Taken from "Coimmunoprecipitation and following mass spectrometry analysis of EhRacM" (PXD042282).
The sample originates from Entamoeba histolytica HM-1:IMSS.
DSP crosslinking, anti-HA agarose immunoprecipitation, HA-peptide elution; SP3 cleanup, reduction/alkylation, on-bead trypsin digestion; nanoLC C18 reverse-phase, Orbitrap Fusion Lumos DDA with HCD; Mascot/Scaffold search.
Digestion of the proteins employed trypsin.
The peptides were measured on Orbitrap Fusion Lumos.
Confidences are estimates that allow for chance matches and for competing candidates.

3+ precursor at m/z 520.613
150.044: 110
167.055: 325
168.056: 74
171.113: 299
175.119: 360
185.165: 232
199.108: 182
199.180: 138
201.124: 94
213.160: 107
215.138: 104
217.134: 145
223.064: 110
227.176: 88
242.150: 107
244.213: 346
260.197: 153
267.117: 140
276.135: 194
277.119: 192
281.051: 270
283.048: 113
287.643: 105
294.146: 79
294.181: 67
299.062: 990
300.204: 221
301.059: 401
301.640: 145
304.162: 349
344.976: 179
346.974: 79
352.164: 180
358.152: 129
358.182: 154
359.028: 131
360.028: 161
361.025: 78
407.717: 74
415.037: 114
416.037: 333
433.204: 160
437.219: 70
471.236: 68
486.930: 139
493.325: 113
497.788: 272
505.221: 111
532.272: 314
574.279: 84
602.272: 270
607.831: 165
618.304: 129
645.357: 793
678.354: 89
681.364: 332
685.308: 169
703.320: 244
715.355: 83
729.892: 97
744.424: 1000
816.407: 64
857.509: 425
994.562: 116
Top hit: TPFGYHIVLVEER, almost certain, 99%
Calculated monoisotopic mass: 1558.8144 Da
Intensity explained: 51%
Bonds covered: 11 of 12
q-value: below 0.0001
Organism: Entamoeba histolytica
Ions assigned: 171.11 a2, 175.12 y1, 185.17 IV-CO internal, 199.11 b2, 213.16 IV internal, 304.16 y2, 352.16 b6++, 358.15 GYH internal, 433.20 y3, 471.24 GYHI internal, 486.93 y12+++, 497.79 y8++, 505.22 FGYH internal, 532.27 y4, 602.27 PFGYH internal, 607.83 y10++, 645.36 y5, 681.36 y11++, 685.31 b6-H2O, 703.32 b6, 715.36 PFGYHI internal, 729.89 y12++, 744.42 y6, 816.41 b7, 857.51 y7, 994.56 y8